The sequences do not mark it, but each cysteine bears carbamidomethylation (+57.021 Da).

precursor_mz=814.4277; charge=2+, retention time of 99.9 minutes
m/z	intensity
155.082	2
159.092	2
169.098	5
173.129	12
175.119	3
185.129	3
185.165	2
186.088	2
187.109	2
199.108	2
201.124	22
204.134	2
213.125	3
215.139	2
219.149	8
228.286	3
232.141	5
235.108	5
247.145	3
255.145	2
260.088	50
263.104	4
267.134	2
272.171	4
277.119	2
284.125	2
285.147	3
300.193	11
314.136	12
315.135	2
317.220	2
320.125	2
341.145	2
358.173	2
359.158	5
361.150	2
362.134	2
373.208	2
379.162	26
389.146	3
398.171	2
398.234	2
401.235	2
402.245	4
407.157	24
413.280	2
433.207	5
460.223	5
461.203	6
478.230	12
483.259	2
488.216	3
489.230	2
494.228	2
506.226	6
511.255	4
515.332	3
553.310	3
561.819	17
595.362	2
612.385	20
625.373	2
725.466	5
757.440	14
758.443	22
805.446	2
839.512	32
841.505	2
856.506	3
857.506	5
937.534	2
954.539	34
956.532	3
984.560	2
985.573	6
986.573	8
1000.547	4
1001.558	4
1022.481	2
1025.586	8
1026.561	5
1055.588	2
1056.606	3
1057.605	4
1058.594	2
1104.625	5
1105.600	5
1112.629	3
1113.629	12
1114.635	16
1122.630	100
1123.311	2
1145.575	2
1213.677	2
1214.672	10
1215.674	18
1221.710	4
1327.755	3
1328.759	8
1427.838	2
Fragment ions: 175.119 y1 +R, 232.141 y2 +G, 402.245 y4 +GL, 515.332 y5 +L, 612.385 y6 +P, 725.466 y7 +L, 839.512 y8 +N, 954.539 y9 +N[Deamidated], 1025.586 y10 +A, 1122.630 y11 +P, 561.819 y11++, 1221.710 y12 +V, 260.088 b3 +SGD, 407.157 b4 +F, 506.226 b5 +V, 595.362 y6-NH3, 1105.600 y11-NH3, 553.310 y11-NH3++, 389.146 b4-H2O, 488.216 b5-H2O, 379.162 a4, 478.230 a5, 169.098 PA internal, 219.149 FV-CO internal, 235.108 DF-CO internal, 247.145 FV internal, 263.104 DF internal, 284.125 PAN[Deamidated] internal, 320.125 GDF internal, 398.171 PAN[Deamidated]N internal, 511.255 PAN[Deamidated]NL internal
Sequence: SGDFVPAN[Deamidated]NLPLGLGR [secure, 98%]
Elemental formula: C72H114N20O23; Precursor error: +2.6 ppm; Explained intensity: 56%; Backbone bonds with an ion: 12 of 15; Stretches of unproven order: S1-D3, G13-L14

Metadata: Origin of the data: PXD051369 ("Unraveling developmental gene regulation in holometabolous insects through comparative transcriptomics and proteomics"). The biological material was derived from Bombyx mori. The sample: material: whole animal; time: pupa, day 3 post-pupation; stage: pupa. Protease: trypsin. Measured on Orbitrap Exploris 480 (HCD).